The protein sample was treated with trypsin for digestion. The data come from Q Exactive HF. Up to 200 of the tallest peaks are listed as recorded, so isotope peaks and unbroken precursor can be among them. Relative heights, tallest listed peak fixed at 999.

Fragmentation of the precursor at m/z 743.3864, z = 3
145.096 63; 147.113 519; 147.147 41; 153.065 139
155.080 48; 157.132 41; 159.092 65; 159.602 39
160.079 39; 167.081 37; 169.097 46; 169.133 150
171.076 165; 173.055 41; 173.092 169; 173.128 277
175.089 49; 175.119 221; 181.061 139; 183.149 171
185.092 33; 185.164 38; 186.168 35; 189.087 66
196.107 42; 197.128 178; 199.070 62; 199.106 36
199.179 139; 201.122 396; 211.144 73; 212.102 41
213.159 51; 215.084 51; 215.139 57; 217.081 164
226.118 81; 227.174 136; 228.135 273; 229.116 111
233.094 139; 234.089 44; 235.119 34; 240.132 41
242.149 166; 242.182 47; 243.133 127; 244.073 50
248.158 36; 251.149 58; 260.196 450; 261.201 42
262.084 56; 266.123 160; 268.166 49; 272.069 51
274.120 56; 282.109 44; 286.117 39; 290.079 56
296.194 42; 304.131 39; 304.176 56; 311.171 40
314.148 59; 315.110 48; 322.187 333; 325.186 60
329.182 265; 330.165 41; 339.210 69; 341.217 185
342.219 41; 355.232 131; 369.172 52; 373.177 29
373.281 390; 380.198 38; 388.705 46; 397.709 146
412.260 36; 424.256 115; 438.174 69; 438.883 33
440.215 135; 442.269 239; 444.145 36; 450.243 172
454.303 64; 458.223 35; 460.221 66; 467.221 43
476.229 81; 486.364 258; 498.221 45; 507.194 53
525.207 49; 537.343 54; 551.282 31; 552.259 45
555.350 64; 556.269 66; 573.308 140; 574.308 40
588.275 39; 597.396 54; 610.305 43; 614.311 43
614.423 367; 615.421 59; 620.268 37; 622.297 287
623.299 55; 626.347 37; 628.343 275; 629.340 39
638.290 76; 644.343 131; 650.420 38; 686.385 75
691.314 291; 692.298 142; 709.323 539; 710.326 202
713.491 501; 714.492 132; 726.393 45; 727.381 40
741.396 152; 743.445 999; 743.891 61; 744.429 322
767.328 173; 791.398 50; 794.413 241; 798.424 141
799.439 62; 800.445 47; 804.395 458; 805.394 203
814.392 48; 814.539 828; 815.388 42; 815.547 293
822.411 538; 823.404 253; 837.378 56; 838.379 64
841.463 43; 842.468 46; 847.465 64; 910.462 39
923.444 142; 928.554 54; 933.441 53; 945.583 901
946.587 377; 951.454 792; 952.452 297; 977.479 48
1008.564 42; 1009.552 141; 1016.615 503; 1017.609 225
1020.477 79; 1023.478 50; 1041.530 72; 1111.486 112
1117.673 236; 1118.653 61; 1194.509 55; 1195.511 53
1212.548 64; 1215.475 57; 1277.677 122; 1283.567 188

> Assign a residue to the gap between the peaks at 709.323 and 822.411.
A difference of 113.088 is observed; it matches leucine or isoleucine (L/I), residue mass 113.084.

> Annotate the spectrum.
147.113 [y1+ +K]; 260.196 [y2+ +L]; 373.281 [y3+ +L]; 486.364 [y4+ +I]; 614.423 [y5+ +Q]; 713.491 [y6+ +V]; 814.539 [y7+ +T]; 945.583 [y8+ +M]; 1016.615 [y9+ +A]; 1117.673 [y10+ +T]; 322.187 [b3+ +ALH]; 450.243 [b4+ +Q]; 622.297 [b6+ +GD]; 709.323 [b7+ +S]; 822.411 [b8+ +L]; 951.454 [b9+ +E]; 476.229 [b9++]; 1111.486 [b10+ +C[+57.0215]]; 1283.567 [b12+ +TA]; 1041.530 [b19++]; 597.396 [y5-NH3+]; 928.554 [y8-NH3+]; 304.176 [b3-H2O+]; 691.314 [b7-H2O+]; 692.298 [b7-NH3+]; 804.395 [b8-H2O+]; 933.441 [b9-H2O+]; 467.221 [b9-H2O++]; 1194.509 [b11-H2O+]; 157.132 [a2+]; 794.413 [a8+]; 145.096 [int TA-CO]; 155.080 [int TA-H2O]; 173.055 [int GD]; 173.092 [int TA]; 173.128 [int SL-CO]; 199.179 [int IL-CO]; 201.122 [int SL]; 215.084 [int MT-H2O]; 215.139 [int LE-CO]; 227.174 [int IL]; 228.135 [int VQ]; 233.094 [int MT]; 234.089 [int C[+57.0215]T-CO]; 242.149 [int QI]; 243.133 [int LE]; 244.073 [int C[+57.0215]T-H2O]; 251.149 [int LH]; 262.084 [int C[+57.0215]T]; 266.123 [int HQ]; 272.069 [int EC[+57.0215]-H2O]; 290.079 [int EC[+57.0215]]; 304.131 [int TAM]; 311.171 [int TVQ-H2O]; 329.182 [int TVQ]; 330.165 [int SLE]; 341.217 [int VQI]; 355.232 [int QIL]; 438.174 [int HQGD]; 442.269 [int TVQI]; 454.303 [int VQIL]; 460.221 [int MTVQ]; 261.201 [y2+ isotope]; 342.219 [int VQI isotope]; 615.421 [y5+ isotope]; 623.299 [b6+ isotope]; 710.326 [b7+ isotope]; 714.492 [y6+ isotope]; 805.394 [b8-H2O+ isotope]; 815.547 [y7+ isotope]; 946.587 [y8+ isotope]; 952.452 [b9+ isotope]; 1195.511 [b11-H2O+ isotope]

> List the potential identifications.
1) ALHQGDSLEC[+57.0215]TAMTVQILLK: 0.99

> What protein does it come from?
Coatomer subunit epsilon (COPE, O14579), residues 139 to 158.